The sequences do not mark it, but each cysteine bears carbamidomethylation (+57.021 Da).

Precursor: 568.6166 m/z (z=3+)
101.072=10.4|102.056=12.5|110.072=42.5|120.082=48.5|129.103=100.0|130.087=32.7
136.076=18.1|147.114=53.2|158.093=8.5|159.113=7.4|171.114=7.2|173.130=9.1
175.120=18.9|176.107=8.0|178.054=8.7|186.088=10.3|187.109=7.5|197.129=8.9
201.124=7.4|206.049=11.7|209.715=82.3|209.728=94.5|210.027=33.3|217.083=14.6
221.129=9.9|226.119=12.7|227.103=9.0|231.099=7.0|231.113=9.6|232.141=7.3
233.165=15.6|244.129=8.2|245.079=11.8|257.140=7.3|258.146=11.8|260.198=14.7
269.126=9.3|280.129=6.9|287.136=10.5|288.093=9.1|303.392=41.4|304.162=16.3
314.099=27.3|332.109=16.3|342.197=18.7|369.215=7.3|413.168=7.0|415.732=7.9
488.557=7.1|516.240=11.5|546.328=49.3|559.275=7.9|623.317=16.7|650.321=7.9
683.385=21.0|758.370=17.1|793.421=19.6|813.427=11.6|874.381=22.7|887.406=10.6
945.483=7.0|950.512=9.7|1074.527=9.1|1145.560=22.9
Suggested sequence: KDESVAEDFHGTQIK
Posterior probability: 0.99
Other possibilities: nothing close
Monoisotopic mass: 1702.8162 Da; Precursor error: +6.9 ppm; Bonds covered: 9 of 14; Measured neutral mass: 1702.828 Da
Matched peaks:
147.114	y1
260.198	y2
546.328	y5
683.385	y6
342.197	y6++
415.732	y7++
945.483	y8
1074.527	y9
1145.560	y10
244.129	b2
559.275	b5
874.381	b8
129.103	y1-H2O
130.087	y1-NH3
813.427	y7-NH3
226.119	b2-H2O
227.103	b2-NH3
258.146	internal SVA
269.126	internal GTQ-H2O
287.136	internal GTQ
314.099	internal DES-H2O
332.109	internal DES
101.072	immonium Q
102.056	immonium E
110.072	immonium H
120.082	immonium F

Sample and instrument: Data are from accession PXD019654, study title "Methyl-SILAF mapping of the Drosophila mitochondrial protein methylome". Sample: Drosophila melanogaster. Proteins were digested with trypsin. Frag. method: HCD.